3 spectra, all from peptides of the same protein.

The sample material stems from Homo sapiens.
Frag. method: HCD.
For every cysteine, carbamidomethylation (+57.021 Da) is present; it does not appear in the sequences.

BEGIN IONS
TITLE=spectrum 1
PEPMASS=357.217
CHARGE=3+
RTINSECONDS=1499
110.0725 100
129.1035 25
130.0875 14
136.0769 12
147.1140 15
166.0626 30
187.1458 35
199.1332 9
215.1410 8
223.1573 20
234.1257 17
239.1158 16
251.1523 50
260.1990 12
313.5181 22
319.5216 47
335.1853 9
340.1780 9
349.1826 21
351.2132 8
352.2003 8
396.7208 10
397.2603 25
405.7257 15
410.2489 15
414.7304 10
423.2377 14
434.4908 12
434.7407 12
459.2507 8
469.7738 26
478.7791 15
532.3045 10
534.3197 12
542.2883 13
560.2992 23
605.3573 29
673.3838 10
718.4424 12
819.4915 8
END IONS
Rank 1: IHTLAHHLK
Confidence in the match: 99%
Labelled peaks:
110.0725	H immonium
251.1523	b2
319.5216	y8^3+
187.1458	int(TL-28)
605.3573	y5
469.7738	y8-18^2+
129.1035	y1-18
397.2603	y3
223.1573	a2
239.1158	int(HT)
405.7257	b7^2+
147.1140	y1
478.7791	y8^2+
410.2489	y7^2+
130.0875	y1-17
423.2377	int(HTLA)
260.1990	y2
534.3197	y4
718.4424	y6
673.3838	b6
396.7208	b7-18^2+
199.1332	y3^2+
819.4915	y7
352.2003	b3
351.2132	precursor-18^3+
459.2507	int(LAHH)
215.1410	int(TL)

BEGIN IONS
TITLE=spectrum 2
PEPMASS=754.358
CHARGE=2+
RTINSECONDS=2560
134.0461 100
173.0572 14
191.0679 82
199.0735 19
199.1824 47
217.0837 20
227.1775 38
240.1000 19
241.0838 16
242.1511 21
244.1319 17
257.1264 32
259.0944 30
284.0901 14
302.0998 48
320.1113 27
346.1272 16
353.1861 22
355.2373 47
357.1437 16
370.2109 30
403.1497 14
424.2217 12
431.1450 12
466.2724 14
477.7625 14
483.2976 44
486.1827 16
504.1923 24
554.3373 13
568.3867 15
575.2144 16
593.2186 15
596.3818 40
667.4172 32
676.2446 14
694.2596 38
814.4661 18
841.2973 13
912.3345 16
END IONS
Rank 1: LLQQLAM[Oxidation]TGSEEGD
Confidence in the match: 99%
Labelled peaks:
134.0461	y1
191.0679	y2
302.0998	y3-18
355.2373	b3
199.1824	a2
483.2976	b4
596.3818	b5
227.1775	b2
694.2596	y7
257.1264	int(QQ)
667.4172	b6
370.2109	int(LQQ)
259.0944	int(EE)
320.1113	y3
242.1511	int(LQ)
217.0837	int(SE)
199.0735	int(SE-18)
912.3345	y9
241.0838	int(EE-18)
346.1272	int(SEE)
568.3867	a5
403.1497	int(GSEE)
173.0572	y2-18
466.2724	b4-17
676.2446	y7-18
841.2973	y8
431.1450	y4-18

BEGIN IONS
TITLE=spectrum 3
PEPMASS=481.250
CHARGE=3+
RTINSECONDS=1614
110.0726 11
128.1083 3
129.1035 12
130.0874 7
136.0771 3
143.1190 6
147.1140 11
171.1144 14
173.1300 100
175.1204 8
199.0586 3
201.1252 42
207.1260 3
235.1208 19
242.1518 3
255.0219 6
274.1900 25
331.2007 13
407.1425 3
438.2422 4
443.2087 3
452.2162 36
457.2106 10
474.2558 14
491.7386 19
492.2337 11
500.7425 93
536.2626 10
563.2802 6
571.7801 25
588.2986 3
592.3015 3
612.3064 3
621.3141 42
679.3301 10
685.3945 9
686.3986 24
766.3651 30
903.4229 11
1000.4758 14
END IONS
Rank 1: SLVAAPHSSSSSPSK
Confidence in the match: 99%
Labelled peaks:
173.1300	a2
500.7425	y10^2+
621.3141	y13^2+
201.1252	b2
452.2162	y9^2+
766.3651	y8
571.7801	y12^2+
235.1208	int(PH)
491.7386	y10-18^2+
1000.4758	y10
171.1144	int(VA)
331.2007	y3
129.1035	y1-18
492.2337	y10-17^2+
147.1140	y1
903.4229	y9
110.0726	H immonium
679.3301	y7
536.2626	y11^2+
130.0874	y1-17
143.1190	int(VA-28)
242.1518	int(VAA)
592.3015	y6
443.2087	y9-18^2+
207.1260	int(PH-28)
612.3064	y13-18^2+

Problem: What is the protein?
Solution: GTPase-activating protein and VPS9 domain-containing protein 1 (GAPVD1, Q14C86).

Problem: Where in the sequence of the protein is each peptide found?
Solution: IHTLAHHLK (6-14), LLQQLAMTGSEEGD (347-360), SLVAAPHSSSSSPSK (939-953).

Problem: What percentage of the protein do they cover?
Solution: Covered: 38 of 1478 residues = 3%.